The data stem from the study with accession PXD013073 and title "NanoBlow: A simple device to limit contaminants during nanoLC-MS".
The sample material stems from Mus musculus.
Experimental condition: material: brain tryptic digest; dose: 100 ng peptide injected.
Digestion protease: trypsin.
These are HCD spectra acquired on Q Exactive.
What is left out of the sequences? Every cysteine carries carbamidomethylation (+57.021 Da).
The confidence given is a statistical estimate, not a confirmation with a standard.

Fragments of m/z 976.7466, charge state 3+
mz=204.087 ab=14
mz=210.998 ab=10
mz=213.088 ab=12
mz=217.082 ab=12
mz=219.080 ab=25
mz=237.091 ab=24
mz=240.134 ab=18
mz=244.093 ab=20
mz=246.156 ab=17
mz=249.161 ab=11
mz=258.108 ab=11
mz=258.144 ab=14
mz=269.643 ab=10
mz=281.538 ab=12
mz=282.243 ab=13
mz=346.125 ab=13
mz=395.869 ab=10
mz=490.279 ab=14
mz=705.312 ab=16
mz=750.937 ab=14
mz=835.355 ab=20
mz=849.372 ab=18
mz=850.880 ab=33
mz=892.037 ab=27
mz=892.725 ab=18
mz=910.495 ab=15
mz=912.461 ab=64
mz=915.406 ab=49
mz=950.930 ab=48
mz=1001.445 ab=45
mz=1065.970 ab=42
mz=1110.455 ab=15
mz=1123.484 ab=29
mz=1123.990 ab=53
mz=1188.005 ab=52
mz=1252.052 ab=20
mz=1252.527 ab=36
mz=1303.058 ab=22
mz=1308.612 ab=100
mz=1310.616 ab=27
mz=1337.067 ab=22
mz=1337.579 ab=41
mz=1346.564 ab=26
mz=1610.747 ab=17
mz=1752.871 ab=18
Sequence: SEEKPETVEEEDRAAEATEDQ[+0.9840]ETSMS 0.90
PTMs: deamidation on Q21
Theoretical neutral mass: 2927.1986 Da
Precursor error: +6.6 ppm
Cleavages seen: 12 of 25
Source protein: Caytaxin (Atcay, Q8BHE3)
Species: Mus musculus
Precursor neutral mass: 2927.218 Da
Marked peaks:
y2: 237.091
b2: 217.082
b3: 346.125
b15^2: 850.880
b16^2: 915.406
b17^2: 950.930
b18^2: 1001.445
b19^2: 1065.970
b20^2: 1123.484
b21^2: 1188.005
b22^2: 1252.527
b23^2: 1303.058
b24^2: 1346.564
y2-H2O: 219.080
int. EK-H2O: 240.134
int. EK: 258.144
b20^2+i: 1123.990